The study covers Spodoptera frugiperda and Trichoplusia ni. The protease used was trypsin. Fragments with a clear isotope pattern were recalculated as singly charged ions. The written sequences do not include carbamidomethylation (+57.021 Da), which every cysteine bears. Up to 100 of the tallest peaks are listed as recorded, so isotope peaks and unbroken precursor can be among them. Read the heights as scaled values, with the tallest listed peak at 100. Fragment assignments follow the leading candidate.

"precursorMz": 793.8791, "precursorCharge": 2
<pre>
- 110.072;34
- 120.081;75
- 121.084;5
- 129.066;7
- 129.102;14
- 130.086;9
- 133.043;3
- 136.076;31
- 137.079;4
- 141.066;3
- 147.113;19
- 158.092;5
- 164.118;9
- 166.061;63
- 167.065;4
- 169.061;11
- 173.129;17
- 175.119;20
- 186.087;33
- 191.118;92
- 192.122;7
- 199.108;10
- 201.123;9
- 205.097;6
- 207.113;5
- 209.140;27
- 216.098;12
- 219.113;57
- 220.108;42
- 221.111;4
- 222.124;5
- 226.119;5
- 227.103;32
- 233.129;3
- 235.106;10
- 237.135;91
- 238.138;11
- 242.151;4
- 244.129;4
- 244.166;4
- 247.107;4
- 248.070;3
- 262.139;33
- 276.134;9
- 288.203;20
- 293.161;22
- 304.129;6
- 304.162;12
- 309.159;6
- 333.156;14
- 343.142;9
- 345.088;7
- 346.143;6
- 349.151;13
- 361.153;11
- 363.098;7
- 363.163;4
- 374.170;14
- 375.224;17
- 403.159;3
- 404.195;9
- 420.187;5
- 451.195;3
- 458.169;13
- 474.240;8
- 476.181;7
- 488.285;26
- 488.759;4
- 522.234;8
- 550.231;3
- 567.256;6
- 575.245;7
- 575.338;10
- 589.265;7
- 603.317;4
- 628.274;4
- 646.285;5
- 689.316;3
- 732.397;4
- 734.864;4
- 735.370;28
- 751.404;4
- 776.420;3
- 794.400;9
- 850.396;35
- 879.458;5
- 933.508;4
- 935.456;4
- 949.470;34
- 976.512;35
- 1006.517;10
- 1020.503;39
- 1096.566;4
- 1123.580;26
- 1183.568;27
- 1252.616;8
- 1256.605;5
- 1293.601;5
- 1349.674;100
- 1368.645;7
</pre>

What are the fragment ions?
y1 +K at 147.113; y2 +D at 262.139; y3 +I at 375.224; y5 +SL at 575.338; y6 +C at 735.370; y7 +D at 850.396; y8 +V at 949.470; y9 +A at 1020.503; y10 +Y at 1183.568; y12 +GQ at 1368.645; b2 +AF at 219.113; b3 +G at 276.134; b4 +Q at 404.195; b5 +Y at 567.256; y1-18 at 129.102; y1-17 at 130.086; y2-18 at 244.129; b5-17 at 550.231; a2 at 191.118; internal FGQ at 333.156; internal CSL-18 at 343.142; internal DCS-18 at 345.088; internal GQY at 349.151; internal CSL at 361.153; internal DCS at 363.098; internal GQYA at 420.187; internal CSLI at 474.240; internal DCSL at 476.181; F immonium at 120.081; C(cam) immonium at 133.043; Y immonium at 136.076; F immonium iso1 at 121.084; Y immonium iso1 at 137.079; a2 iso1 at 192.122

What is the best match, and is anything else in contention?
{"AFGQYAVDCSLIDK": "confident, 99%"}